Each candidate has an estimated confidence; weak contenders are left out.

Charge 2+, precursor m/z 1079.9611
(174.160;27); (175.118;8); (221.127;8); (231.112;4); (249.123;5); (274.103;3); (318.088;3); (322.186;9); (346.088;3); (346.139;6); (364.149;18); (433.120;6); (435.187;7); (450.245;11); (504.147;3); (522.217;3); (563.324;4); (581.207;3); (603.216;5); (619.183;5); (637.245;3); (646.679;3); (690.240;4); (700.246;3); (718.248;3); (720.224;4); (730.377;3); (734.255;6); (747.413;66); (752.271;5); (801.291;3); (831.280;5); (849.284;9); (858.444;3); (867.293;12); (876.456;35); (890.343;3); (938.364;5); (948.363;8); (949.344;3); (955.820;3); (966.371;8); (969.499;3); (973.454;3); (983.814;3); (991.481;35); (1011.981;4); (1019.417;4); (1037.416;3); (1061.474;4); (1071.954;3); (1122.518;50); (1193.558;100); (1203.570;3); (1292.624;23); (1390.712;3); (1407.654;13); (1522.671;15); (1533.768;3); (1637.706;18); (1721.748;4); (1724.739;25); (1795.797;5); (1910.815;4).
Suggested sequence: FTDASDDDVAMDEPSLQFR 99%
Modified residues: none | Molecular formula: C91H135N23O36S | Bond coverage: 16 of 18 | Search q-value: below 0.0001 | Measured neutral mass: 2157.908 Da
Marked peaks: [(1193.558, "y10"), (747.413, "y6"), (1122.518, "y9"), (991.481, "y8"), (876.456, "y7"), (1724.739, "y15"), (1292.624, "y11"), (1637.706, "y14"), (364.149, "b3"), (1522.671, "y13"), (1407.654, "y12"), (867.293, "b8"), (450.245, "y3"), (322.186, "y2"), (849.284, "b8-18"), (221.127, "a2"), (948.363, "b9-18"), (966.371, "b9"), (175.118, "y1"), (435.187, "b4"), (346.139, "b3-18"), (433.120, "int. SDDD"), (734.255, "b7-18"), (752.271, "b7"), (249.123, "b2"), (1910.815, "y17"), (231.112, "b2-18"), (563.324, "y4"), (858.444, "y7-18"), (522.217, "b5"), (346.088, "int. DDD"), (274.103, "int. DAS"), (637.245, "b6")]

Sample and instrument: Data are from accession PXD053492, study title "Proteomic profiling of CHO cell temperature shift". The sample was sourced from Cricetulus griseus. Sample details: strain: CHO-K1 (monoclonal antibody producing); material: cells; medium: SFM-II; treatment: temperature shift to 31 °C. For digestion, trypsin was used. The mass spectrometer used was Orbitrap Eclipse, with HCD as the fragmentation method.